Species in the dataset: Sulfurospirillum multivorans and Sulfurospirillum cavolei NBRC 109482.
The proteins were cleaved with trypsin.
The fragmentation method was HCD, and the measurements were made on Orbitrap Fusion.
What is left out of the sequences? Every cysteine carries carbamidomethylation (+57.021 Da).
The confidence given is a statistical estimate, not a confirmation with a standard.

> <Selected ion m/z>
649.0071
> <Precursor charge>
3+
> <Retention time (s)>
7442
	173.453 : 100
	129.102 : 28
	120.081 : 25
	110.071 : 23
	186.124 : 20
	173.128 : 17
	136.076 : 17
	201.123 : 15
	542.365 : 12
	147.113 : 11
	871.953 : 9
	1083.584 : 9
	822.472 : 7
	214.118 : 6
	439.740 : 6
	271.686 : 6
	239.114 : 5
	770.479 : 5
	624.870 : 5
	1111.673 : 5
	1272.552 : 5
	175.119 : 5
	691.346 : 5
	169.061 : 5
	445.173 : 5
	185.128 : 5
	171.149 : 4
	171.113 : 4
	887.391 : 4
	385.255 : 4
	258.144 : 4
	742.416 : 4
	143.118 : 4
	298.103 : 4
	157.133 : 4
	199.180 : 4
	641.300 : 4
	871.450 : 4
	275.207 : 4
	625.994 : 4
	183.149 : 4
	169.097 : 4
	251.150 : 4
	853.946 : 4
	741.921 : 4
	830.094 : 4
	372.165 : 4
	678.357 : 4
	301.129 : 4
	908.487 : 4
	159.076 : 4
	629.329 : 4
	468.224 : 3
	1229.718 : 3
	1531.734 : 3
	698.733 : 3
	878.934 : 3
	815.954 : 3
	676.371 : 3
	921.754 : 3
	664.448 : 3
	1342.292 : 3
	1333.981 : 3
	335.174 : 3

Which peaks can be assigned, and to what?
* 147.11 = y1
* 275.21 = y2
* 542.37 = y5
* 271.69 = y5 2+
* 770.48 = y7
* 1111.67 = y10
* 624.87 = y11 2+
* 741.92 = y13 2+
* 908.49 = y16 2+
* 129.10 = y1-H2O
* 169.06 = b2-H2O
* 298.10 = b3-H2O
* 445.17 = b4-H2O
* 1272.55 = b11-H2O
* 159.08 = a2
* 372.17 = int(AYH)
* 110.07 = immonium H
* 120.08 = immonium F
* 136.08 = immonium Y
* 742.42 = y13 2+ isotope

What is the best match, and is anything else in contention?
1) EGEFAYHIEVDLPGIKK, confident